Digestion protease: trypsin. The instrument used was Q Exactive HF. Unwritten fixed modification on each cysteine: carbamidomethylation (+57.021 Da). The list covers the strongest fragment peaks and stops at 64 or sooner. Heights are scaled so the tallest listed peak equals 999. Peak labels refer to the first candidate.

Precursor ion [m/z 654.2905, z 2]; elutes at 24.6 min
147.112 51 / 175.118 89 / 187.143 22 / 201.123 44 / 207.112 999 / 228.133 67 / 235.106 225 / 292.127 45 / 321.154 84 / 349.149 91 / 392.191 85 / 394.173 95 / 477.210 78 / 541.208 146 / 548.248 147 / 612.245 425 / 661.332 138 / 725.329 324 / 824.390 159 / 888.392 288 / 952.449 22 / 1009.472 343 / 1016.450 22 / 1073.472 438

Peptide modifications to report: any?
Yes, namely oxidation on M9.

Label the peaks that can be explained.
147.112 [y(1)] | 207.112 [a(2)] | 235.106 [b(2)] | 292.127 [b(3)] | 321.154 [a(4)] | 349.149 [b(4)] | 394.173 [y(3)] | 477.210 [y(4)-CH4SO] | 541.208 [y(4)] | 548.248 [y(5)-CH4SO] | 612.245 [y(5)] | 661.332 [y(6)-CH4SO] | 725.329 [y(6)] | 824.390 [y(7)-CH4SO] | 888.392 [y(7)] | 952.449 [y(9)-CH4SO] | 1009.472 [y(10)-CH4SO] | 1016.450 [y(9)] | 1073.472 [y(10)]

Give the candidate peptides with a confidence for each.
AYGGAYLAM[+15.9949]CSK
Match probability: 99%
Other candidates: none close

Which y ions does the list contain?
y1, y3, y4, y5, y6, y7, y9 and y10.

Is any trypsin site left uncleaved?
No, none.